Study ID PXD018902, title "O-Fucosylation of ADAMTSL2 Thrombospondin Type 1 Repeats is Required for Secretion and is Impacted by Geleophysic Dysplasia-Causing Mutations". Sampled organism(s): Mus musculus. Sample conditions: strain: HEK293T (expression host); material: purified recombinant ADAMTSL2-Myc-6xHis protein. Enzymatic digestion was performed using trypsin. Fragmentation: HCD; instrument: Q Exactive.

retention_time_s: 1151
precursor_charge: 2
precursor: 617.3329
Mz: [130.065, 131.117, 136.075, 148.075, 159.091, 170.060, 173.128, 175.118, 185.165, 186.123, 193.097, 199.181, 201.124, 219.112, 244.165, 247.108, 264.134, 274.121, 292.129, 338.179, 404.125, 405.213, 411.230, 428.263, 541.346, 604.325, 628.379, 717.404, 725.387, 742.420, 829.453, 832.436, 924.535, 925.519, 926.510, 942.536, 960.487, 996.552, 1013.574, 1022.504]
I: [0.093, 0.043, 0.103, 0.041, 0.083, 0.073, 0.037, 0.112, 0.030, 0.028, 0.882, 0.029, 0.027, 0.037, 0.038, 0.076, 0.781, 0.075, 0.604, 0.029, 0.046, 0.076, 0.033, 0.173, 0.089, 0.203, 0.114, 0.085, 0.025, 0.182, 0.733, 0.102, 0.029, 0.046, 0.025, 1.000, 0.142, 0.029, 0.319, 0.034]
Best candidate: [Carbamidomethyl]-YALSNSIGPVR
Certainty: 75%
Other contenders: none found
Precursor neutral mass: 1232.651 Da
Labelled peaks: immonium Y 136.08, internal LS-CO 173.13, y1 175.12, a1 193.10, internal LS 201.12, a2 264.13, b2-H2O 274.12, b2 292.13, b3 405.21, y4 428.26, y5 541.35, y6 628.38, y7-NH3 725.39, y7 742.42, y8 829.45, y9-H2O 924.54, y9-NH3 925.52, y9 942.54, b9 960.49, y10-NH3 996.55, y10 1013.57